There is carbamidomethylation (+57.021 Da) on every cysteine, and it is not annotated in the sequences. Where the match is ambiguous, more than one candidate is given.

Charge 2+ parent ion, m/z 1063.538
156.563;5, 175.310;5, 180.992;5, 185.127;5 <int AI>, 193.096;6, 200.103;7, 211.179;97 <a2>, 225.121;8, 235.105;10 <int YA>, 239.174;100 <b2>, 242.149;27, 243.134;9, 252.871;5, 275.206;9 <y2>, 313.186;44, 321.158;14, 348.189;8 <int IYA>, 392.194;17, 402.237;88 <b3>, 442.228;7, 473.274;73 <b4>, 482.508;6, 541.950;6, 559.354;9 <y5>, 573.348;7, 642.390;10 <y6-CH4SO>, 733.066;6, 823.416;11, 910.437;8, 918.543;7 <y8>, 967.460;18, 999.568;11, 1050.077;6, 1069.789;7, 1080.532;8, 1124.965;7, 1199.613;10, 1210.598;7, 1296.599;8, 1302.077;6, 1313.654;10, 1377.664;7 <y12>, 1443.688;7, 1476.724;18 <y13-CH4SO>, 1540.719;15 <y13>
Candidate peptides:
- [Delta:H(2)C(2)]-VIYAIYNDDDVLM[Oxidation]NAVKK [0.40]

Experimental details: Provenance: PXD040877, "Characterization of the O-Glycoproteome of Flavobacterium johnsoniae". The sample was prepared from Flavobacterium johnsoniae UW101. Sample conditions: strain: UW101; material: soluble fraction; extract: SDS-PAGE gel bands, trypsin digest. Proteolysis was carried out with trypsin. MS instrument: Orbitrap Fusion Lumos.